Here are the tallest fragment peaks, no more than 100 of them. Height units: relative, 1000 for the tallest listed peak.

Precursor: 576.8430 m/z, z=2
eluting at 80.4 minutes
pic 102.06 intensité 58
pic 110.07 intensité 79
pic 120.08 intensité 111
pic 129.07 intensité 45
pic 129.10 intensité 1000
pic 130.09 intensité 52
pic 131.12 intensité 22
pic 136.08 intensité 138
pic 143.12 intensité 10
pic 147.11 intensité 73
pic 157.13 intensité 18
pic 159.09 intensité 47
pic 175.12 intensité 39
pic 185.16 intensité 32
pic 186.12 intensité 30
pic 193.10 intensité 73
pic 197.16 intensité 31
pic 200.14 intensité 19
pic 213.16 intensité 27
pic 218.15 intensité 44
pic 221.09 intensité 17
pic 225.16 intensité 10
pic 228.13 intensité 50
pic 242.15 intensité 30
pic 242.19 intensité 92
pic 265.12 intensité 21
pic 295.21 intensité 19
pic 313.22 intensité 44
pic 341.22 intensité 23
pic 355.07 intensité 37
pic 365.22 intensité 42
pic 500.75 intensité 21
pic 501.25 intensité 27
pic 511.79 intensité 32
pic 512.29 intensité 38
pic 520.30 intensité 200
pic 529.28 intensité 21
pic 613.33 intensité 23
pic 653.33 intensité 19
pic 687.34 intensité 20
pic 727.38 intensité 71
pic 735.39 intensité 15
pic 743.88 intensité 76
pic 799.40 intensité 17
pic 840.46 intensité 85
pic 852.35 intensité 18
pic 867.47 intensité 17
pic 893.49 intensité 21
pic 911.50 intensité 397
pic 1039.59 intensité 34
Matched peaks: 120.08 F immonium, 129.10 y1-18, 130.09 y1-17, 147.11 y1, 200.14 y2-18, 218.15 y2, 225.16 b2-17, 242.19 b2, 295.21 b3-18, 313.22 b3, 365.22 y3, 511.79 y9-17(2+), 512.29 y4, 520.30 y9(2+), 613.33 y5, 727.38 y6, 840.46 y7, 893.49 y8-18, 911.50 y8, 1039.59 y9
Assignment: IKAINTFFAK
Confidence in the match: 0.99
Lower-ranked matches: nothing close
Modifications: none; Elemental formula: C56H89N13O13; Calculated monoisotopic mass: 1151.6703 Da; Precursor mass error: +1.0 ppm; Bonds covered: 9 of 9; Protein: La-related protein 4 (LARP4, Q71RC2); Neutral mass: 1151.671 Da

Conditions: Biological source: Homo sapiens. Enzyme used for proteolysis: trypsin. Note that fragmentation was by HCD.